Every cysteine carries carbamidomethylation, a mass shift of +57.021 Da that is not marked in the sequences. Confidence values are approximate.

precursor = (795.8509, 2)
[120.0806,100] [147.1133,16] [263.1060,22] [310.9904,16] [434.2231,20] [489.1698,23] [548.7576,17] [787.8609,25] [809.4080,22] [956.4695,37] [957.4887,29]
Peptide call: QDDFEFDIFDATK
Estimated confidence: highly likely
Modified residues: none | Monoisotopic mass: 1589.6886 Da | Cleavages seen: 4 of 12 | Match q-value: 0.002 | Protein: Catalase (AO090701000158, Q2U962) | Order taken from the database: Q1-E5, D7-F9, D10-T12
Assigned peaks: imm(F) at 120.0806 | y1 at 147.1133 | y4 at 434.2231 | b4-17 at 489.1698 | y7 at 809.4080 | y8 at 956.4695

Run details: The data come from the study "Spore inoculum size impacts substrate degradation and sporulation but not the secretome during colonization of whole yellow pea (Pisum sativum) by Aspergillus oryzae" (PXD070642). Organisms in this study: Lathyrus oleraceus and Aspergillus oryzae RIB40. Recorded for this sample: material: aqueous extract of colonized pea; time: 7 days; medium: whole yellow pea (solid-state fermentation). Cleaved with trypsin. Which instrument? Orbitrap Exploris 480.